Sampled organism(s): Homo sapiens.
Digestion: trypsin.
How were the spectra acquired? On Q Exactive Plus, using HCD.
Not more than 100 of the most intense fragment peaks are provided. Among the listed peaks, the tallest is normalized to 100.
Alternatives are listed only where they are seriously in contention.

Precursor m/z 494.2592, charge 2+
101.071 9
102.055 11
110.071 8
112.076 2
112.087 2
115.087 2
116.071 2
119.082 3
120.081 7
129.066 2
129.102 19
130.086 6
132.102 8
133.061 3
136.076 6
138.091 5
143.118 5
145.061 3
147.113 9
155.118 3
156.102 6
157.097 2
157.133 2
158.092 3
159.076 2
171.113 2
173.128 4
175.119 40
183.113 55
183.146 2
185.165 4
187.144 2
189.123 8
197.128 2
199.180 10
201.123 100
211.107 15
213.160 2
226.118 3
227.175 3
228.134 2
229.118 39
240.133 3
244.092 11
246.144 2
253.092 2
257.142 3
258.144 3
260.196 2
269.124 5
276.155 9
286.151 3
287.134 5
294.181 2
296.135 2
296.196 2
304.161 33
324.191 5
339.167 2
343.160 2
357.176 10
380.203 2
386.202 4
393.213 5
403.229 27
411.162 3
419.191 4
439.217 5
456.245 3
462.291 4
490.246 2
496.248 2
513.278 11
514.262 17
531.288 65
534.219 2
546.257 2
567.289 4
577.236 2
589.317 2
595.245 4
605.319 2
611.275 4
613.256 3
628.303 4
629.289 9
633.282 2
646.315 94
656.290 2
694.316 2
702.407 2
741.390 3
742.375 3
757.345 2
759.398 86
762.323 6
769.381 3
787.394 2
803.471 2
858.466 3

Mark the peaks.
175.12 y1+ | 304.16 y2+ | 403.23 y3+ | 531.29 y4+ | 646.32 y5+ | 759.40 y6+ | 380.20 y6++ | 858.47 y7+ | 229.12 b2+ | 158.09 y1-NH3+ | 286.15 y2-H2O+ | 287.13 y2-NH3+ | 386.20 y3-NH3+ | 513.28 y4-H2O+ | 514.26 y4-NH3+ | 257.14 y4-H2O++ | 628.30 y5-H2O+ | 629.29 y5-NH3+ | 741.39 y6-H2O+ | 742.38 y6-NH3+ | 211.11 b2-H2O+ | 324.19 b3-H2O+ | 439.22 b4-H2O+ | 102.06 a1+ | 201.12 a2+ | 185.17 int VL-CO | 213.16 int VL | 228.13 int QV | 244.09 int DQ | 343.16 int DQV | 357.18 int LDQ | 456.25 int VLDQ | 101.07 imm. Q | 112.09 imm. R-NH3

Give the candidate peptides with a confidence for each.
EVLDQVER
Probability correct: 0.99
Alternatives: none close